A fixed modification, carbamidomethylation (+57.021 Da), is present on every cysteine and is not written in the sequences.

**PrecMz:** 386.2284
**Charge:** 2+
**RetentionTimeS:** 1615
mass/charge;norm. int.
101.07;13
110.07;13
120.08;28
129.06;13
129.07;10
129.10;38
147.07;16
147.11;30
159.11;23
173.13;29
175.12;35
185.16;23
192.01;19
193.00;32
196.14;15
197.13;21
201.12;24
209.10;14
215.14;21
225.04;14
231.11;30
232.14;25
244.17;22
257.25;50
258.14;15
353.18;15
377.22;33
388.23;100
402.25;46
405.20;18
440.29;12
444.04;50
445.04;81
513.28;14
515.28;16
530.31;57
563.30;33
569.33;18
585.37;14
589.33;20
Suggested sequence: QLQGLGR
Probability: 0.98
Modified residues: none | Chemical formula: C32H58N12O10 | Calculated mass: 770.4399 Da | Bond coverage: 4 of 6 | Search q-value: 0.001 | From protein: Aldehyde dehydrogenase family 3 member B1 (ALDH3B1, P43353) | Location: 29-35 | Species: Homo sapiens | Cleavage: one end was not made by the enzyme
Peaks accounted for: 175.12 (y1), 232.14 (y2), 402.25 (y4), 530.31 (y5), 513.28 (y5-NH3), 353.18 (b3-NH3), 101.07 (a1), 377.22 (p-H2O 2+)

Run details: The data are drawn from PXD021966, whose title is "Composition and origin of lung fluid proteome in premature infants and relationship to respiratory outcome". Organism of origin: Homo sapiens. Experimental condition: material: tracheal aspirate; clinical group: intubated premature infant with lung injury. The peptides result from digestion with trypsin. MS instrument: Q Exactive | fragmentation: HCD.